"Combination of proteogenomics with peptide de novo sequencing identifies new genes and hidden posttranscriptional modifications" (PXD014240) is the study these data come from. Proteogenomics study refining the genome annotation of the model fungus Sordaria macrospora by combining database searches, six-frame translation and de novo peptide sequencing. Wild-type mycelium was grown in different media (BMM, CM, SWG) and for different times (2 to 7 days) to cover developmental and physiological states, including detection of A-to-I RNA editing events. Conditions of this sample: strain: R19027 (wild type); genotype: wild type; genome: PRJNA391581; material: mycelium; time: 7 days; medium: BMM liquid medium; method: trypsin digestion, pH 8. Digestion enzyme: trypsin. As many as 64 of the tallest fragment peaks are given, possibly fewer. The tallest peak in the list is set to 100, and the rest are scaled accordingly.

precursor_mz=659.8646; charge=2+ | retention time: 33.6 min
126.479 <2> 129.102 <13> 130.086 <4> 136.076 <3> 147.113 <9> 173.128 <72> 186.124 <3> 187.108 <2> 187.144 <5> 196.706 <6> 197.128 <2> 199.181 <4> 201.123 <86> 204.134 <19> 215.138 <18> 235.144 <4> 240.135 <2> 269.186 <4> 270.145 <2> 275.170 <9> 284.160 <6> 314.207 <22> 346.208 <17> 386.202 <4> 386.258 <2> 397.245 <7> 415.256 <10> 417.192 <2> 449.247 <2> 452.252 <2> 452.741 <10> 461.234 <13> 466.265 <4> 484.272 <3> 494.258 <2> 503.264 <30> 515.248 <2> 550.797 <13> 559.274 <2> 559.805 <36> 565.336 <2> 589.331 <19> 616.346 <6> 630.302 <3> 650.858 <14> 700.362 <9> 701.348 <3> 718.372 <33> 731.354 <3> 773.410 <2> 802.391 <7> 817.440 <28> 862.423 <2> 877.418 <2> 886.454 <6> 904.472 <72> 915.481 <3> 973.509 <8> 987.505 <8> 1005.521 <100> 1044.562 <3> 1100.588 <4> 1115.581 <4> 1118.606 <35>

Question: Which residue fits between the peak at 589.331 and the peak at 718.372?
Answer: Here the gap is 129.041, a match for glutamate (E) with its residue mass of 129.043.

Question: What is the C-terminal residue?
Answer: That is lysine (K).

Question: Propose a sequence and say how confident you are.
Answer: SLLTSVEKDAAGK, probability 99%

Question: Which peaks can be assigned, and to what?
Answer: y1 147.113, y2 204.134, y3 275.170, y4 346.208, y5 461.234, y6 589.331, y7 718.372, y8 817.440, y9 904.472, y9++ 452.741, y10 1005.521, y10++ 503.264, y11 1118.606, y11++ 559.805, y12++ 616.346, b2 201.123, b3 314.207, b4 415.256, b9 973.509, b10 1044.562, y1-H2O 129.102, y1-NH3 130.086, y2-H2O 186.124, y2-NH3 187.108, y7-H2O 700.362, y7-NH3 701.348, y9-H2O 886.454, y10-H2O 987.505, y10-H2O++ 494.258, y11-H2O 1100.588, y11-H2O++ 550.797, b4-H2O 397.245, b5-H2O 484.272, a2 173.128, precursor-H2O++ 650.858, internal LT-CO 187.144, internal LT-H2O 197.128, internal LT 215.138, internal KDAA 386.202

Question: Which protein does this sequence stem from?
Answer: Glutathione reductase (SMACR_04094, A0A8S8ZM05), residues 274 to 286.

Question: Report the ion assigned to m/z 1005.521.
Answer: The peak at m/z 1005.521 comes from y10, that is, the last 10 residues (TSVEKDAAGK), charge 1+.

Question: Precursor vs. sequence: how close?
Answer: Calculated m/z: 659.8643; error: +0.5 ppm.